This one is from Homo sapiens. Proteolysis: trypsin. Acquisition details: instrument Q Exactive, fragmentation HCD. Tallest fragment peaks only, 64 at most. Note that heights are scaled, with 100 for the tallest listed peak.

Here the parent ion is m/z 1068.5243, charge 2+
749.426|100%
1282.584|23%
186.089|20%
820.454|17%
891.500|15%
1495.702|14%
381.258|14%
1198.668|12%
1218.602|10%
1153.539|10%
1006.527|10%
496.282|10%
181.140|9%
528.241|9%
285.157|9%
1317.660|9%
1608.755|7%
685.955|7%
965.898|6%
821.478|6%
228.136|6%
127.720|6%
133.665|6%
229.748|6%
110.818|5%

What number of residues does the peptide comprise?
It has 21 residues.

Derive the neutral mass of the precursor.
Using (m/z − 1.00728) × 2, the mass is 2135.034 Da.

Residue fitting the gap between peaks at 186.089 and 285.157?
Observed difference: 99.068. Matching residue: valine (V). Residue mass: 99.068.

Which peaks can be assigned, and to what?
mz,ion
749.426,y(7)
1282.584,y(12)
186.089,b(2)
820.454,y(8)
891.500,y(9)
1495.702,y(14)
381.258,y(3)
1218.602,y(12)-CH4SO
1153.539,y(11)
1006.527,y(10)
496.282,y(4)
181.140,y(1)
528.241,b(6)
285.157,b(3)
228.136,internal-QV

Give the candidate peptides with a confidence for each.
GQVGGEINVEM(ox)DAAPGVDLSR(+6) [confident, 99%]

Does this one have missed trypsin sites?
There are none.

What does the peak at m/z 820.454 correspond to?
The peak at m/z 820.454 comes from y(8), that is, the last 8 residues (APGVDLSR), charge 1+.

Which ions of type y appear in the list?
y1, y3, y4, y7, y8, y9, y10, y11, y12 and y14.

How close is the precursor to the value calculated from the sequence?
Theoretical m/z = 1068.5203, thus error = +3.8 ppm.